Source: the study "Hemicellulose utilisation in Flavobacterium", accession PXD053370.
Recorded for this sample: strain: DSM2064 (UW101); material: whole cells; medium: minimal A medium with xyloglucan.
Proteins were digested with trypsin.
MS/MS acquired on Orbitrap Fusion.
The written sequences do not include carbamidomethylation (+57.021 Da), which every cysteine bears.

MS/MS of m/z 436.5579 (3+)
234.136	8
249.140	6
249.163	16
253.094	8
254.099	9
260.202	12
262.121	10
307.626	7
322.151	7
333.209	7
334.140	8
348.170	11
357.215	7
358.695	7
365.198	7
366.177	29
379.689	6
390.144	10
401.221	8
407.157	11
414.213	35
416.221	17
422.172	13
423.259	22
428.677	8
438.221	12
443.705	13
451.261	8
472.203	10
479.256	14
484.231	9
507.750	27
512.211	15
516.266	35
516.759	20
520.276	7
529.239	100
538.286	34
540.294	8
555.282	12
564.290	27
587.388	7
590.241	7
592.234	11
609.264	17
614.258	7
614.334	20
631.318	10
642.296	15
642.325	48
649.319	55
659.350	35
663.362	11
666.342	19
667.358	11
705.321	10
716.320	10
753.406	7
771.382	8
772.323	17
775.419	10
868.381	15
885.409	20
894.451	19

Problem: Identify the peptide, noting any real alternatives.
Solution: YIHDLQDYIK
Reliability: 99%

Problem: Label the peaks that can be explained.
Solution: 529.239 b4 | 649.319 y5-NH3 | 642.325 b5 | 516.266 y8^2 | 414.213 b3 | 538.286 y4 | 366.177 IHD internal | 507.750 y8-NH3^2 | 564.290 y9-NH3^2 | 423.259 y3 | 885.409 b7 | 894.451 y7 | 666.342 y5 | 249.163 a2 | 868.381 b7-NH3 | 407.157 QDY internal | 472.203 DLQD internal | 253.094 HD internal | 520.276 y4-H2O

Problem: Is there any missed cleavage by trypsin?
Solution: Zero.

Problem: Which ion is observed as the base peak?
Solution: m/z 529.239 is labelled b4, which refers to the first 4 residues (YIHD), charge 1+.